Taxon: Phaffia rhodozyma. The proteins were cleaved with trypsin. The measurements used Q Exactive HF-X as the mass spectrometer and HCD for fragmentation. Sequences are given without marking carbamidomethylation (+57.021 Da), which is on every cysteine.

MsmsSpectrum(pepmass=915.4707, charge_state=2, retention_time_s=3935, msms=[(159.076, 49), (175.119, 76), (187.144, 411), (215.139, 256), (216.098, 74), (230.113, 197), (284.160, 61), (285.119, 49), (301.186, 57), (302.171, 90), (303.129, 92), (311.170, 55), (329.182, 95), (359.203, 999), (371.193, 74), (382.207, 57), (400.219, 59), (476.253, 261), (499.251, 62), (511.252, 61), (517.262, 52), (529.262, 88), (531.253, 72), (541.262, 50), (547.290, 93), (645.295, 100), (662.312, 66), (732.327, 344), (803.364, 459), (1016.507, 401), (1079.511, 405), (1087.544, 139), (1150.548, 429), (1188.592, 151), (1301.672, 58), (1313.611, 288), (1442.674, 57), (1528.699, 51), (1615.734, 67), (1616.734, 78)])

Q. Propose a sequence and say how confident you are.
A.
  SAAVAELTAPAATEAPMTK (99%)

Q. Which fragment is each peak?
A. 476.253 = y4 | 547.290 = y5 | 1016.507 = y10 | 1087.544 = y11 | 1188.592 = y12 | 1301.672 = y13 | 159.076 = b2 | 230.113 = b3 | 329.182 = b4 | 400.219 = b5 | 529.262 = b6 | 311.170 = b4-H2O | 382.207 = b5-H2O | 511.252 = b6-H2O | 301.186 = a4 | 371.193 = internal AVAE | 541.262 = internal PAATEA
Likely interfering peptide: TLSSQYAYLASNGDPSR (2+), giving 175.119 = y1 | 215.139 = b2 | 302.171 = b3 | 359.203 = y3 | 517.262 = b5 | 531.253 = y5 | 645.295 = y6 | 732.327 = y7 | 803.364 = y8 | 1079.511 = y10 | 1150.548 = y11 | 1313.611 = y12 | 1528.699 = y14 | 1615.734 = y15